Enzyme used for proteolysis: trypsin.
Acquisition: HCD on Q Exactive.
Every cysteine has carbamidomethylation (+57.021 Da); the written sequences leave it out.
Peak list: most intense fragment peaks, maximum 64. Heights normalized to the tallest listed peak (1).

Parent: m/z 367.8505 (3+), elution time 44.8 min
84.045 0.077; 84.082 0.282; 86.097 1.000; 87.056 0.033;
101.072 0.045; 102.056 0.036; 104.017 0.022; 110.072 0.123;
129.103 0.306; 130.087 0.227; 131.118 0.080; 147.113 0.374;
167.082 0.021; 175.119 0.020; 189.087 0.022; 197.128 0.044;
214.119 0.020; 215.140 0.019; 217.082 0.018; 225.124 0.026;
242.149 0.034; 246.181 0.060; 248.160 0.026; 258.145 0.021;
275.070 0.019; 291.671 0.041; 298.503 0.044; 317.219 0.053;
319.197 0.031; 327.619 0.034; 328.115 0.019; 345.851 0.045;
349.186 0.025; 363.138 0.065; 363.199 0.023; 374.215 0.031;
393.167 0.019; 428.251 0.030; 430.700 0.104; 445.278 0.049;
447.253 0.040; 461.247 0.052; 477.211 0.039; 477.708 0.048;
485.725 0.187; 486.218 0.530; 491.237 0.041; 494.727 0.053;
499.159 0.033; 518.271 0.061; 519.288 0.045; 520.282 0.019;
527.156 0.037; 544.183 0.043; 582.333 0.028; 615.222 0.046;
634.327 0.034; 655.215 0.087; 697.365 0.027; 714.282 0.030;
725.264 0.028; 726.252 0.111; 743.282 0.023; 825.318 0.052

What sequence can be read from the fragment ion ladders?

From precursor m/z 367.8505 and charge 3+, the neutral mass comes to 1100.530 Da.

y ladder, starting at 19.018 for water plus a proton, read from the C-terminus:
y1 147.113: +128.095 = K
y2 246.181: +99.068 = V
y3 317.219: +71.038 = A
y4 445.278: +128.059 = Q
y5 582.333: +137.055 = H
y6 697.365: +115.032 = D
The whole peptide (MH+) lies 404.17 above the last y ion, matching a gap, not read here

From these steps alone: <gap 404.17>DHQAVK.

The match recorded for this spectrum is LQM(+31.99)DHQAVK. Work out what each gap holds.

Gap 404.17 -> LQM(+31.99) (404.173)
Peptide mass: 1100.528 Da (calculated).

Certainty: 0.90
Peak assignments: 147.113 [y1]; 246.181 [y2]; 317.219 [y3]; 445.278 [y4]; 582.333 [y5]; 291.671 [y5^2+]; 697.365 [y6]; 349.186 [y6^2+]; 430.700 [y7^2+]; 494.727 [y8^2+]; 242.149 [b2]; 393.167 [b6^2+]; 129.103 [y1-H2O]; 130.087 [y1-NH3]; 428.251 [y4-NH3]; 485.725 [y8-H2O^2+]; 486.218 [y8-NH3^2+]; 225.124 [b2-NH3]; 544.183 [int(QM(+31.99)DH)]; 84.045 [immonium Q-NH3]; 84.082 [immonium K-NH3]; 86.097 [immonium L/I]; 101.072 [immonium Q]; 110.072 [immonium H]